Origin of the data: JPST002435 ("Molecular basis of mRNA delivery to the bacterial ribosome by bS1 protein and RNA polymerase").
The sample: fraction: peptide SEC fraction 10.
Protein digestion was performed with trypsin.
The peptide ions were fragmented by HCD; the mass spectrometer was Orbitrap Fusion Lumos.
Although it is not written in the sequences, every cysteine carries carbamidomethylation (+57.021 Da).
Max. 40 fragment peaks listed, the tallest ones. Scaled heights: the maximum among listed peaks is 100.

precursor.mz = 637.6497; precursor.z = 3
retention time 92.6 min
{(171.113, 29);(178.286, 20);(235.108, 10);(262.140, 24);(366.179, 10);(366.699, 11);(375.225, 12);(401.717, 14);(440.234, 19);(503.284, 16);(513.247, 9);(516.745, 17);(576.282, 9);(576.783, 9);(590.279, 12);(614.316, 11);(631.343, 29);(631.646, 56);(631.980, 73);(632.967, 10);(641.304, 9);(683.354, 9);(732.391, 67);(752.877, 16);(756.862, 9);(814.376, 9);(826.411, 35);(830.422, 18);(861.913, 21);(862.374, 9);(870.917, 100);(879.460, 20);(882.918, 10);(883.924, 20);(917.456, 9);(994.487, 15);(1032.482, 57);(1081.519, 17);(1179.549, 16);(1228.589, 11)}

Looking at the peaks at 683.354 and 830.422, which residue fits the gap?
For a gap of 147.068, the match is phenylalanine (F), with residue mass 147.068.

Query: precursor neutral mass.
1909.927 Da, calculated as (m/z − 1.00728) × 3.

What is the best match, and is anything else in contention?
- AVLDHFFSDFTQQLDK, 0.99

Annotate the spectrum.
  171.113 b2
  235.108 int FS
  262.140 y2
  366.179 int LDH
  366.699 y6^2
  375.225 y3
  440.234 y7^2
  503.284 y4
  513.247 int LDHF
  516.745 b9^2
  590.279 b10^2
  614.316 y5-NH3
  631.343 y5
  631.646 prec-H2O^3
  631.980 prec-NH3^3
  683.354 b6
  732.391 y6
  756.862 y12^2
  814.376 y13^2
  830.422 b7
  861.913 y14-H2O^2
  870.917 y14^2
  879.460 y7
  882.918 b15^2
  917.456 b8
  994.487 y8
  1032.482 b9
  1081.519 y9
  1179.549 b10
  1228.589 y10